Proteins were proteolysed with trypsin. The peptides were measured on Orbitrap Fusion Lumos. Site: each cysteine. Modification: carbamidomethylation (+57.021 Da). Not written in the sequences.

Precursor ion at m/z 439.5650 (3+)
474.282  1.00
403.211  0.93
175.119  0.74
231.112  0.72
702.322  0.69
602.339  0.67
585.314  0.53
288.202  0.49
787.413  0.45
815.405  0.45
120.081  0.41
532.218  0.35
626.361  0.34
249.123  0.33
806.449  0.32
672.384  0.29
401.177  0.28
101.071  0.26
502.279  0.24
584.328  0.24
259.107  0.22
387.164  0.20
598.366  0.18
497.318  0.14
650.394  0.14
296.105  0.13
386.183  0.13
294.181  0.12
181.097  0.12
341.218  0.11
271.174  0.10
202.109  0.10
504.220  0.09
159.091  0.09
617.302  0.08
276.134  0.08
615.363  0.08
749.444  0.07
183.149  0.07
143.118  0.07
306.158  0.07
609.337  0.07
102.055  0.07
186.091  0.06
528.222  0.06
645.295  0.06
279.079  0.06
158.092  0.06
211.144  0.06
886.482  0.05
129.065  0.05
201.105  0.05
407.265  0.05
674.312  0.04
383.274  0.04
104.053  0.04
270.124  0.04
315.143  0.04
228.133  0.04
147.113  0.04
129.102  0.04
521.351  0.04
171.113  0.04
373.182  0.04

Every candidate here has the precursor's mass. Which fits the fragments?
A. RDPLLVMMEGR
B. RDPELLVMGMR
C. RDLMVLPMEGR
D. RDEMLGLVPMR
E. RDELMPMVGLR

D - RDEMLGLVPMR. For the b and y ions, the match counts are 2 for A, 2 for B, 2 for C, 12 for D and 5 for E.

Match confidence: 99%
Ions assigned: y3 (403.211), y1 (175.119), b6 (702.322), a7 (787.413), b7 (815.405), b4 (532.218), y6 (672.384), b3 (401.177), y4 (502.279), y3-NH3 (386.183), y3++ (202.109), a4 (504.220), a5 (617.302), y5 (615.363), y2 (306.158), imm(E) (102.055), b5 (645.295), y1-NH3 (158.092), imm(M) (104.053), a3 (373.182)